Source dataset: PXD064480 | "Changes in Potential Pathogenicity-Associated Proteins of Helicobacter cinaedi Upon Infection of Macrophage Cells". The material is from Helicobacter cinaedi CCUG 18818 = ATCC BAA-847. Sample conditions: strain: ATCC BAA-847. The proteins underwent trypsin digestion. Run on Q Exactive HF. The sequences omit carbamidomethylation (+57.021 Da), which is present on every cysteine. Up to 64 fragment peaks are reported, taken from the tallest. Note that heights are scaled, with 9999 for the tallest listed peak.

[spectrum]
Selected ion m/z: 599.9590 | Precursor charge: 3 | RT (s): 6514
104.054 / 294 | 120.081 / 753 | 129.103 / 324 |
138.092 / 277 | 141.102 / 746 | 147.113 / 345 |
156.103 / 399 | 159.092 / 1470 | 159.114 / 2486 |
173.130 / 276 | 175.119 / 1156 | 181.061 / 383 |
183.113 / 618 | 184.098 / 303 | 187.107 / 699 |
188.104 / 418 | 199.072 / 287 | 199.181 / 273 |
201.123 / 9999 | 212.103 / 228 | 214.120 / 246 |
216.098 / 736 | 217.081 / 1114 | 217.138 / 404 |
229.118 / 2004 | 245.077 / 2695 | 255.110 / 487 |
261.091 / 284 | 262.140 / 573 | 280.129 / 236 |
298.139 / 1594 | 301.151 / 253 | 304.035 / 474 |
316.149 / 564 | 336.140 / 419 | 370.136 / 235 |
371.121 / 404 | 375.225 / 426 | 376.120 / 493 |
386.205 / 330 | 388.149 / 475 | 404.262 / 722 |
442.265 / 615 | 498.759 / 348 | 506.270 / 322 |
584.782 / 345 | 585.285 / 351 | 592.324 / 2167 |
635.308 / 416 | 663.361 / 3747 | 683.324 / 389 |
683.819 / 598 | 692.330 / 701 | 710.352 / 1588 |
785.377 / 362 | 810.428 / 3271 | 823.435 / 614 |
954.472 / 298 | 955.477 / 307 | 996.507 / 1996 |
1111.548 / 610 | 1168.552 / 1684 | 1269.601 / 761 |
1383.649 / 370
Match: DLSVNTGDWFAGMTKR, 99%
Mods: none
Molecular formula: C78H120N22O25S
Calculated mass: 1796.8516 Da
Precursor error: +2.0 ppm
Share of listed intensity explained: 71%
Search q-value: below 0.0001
Source protein: Fumarate reductase iron-sulfur subunit (frdB, A0AAI8MPD6)
Position in protein: 108-123
Taxon: Helicobacter cinaedi
Precursor neutral mass: 1796.855 Da
Order not fixed by the main ion series: D1-L2, G12-M13, T14-K15
Fragment ions:
175.119 y1
404.262 y3
592.324 y5
663.361 y6
810.428 y7
996.507 y8
498.759 y8++
1111.548 y9
1168.552 y10
584.782 y10++
1269.601 y11
635.308 y11++
1383.649 y12
692.330 y12++
785.377 y14++
229.118 b2
316.149 b3
683.324 y12-H2O++
683.819 y12-NH3++
298.139 b3-H2O
201.123 a2
159.114 SV-CO internal
187.107 SV internal
188.104 NT-CO internal
214.120 VN internal
216.098 NT internal
301.151 SVN internal
388.149 NTGD internal
104.054 Imm-M
120.081 Imm-F
159.092 Imm-W
585.285 y10++ iso1
Probably mixed in: DEMIGFMIDK, 2+, precursor 599.78. Ions: y1 147.113, b2 245.077, y2 262.140, y3 375.225, b3 376.120, y6 710.352, y7 823.435